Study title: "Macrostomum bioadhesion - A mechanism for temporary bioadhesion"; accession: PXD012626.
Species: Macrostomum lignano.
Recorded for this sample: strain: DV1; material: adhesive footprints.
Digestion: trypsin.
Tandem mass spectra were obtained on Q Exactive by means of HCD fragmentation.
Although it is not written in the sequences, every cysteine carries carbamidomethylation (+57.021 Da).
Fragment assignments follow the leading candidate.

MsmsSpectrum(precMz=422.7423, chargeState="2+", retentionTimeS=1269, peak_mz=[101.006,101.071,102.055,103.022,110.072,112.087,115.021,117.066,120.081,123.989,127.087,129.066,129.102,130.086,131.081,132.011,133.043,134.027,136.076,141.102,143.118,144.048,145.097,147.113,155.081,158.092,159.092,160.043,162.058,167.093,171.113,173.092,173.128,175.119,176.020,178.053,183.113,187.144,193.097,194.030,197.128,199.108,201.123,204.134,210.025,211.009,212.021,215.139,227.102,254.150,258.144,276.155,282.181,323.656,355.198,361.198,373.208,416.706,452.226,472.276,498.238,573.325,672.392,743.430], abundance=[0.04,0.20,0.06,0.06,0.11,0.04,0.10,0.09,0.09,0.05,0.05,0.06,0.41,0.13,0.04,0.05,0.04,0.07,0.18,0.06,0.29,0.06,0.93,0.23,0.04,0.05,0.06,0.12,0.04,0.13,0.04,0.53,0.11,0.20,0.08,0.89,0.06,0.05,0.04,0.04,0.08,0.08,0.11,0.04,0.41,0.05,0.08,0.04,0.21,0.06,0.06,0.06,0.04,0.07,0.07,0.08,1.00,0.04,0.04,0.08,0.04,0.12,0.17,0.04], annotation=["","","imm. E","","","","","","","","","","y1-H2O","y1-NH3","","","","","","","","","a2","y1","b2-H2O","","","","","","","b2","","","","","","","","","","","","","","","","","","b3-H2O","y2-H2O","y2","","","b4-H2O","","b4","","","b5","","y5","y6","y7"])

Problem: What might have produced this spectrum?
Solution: TAVTVPEK
Confidence in the match: confident, 99%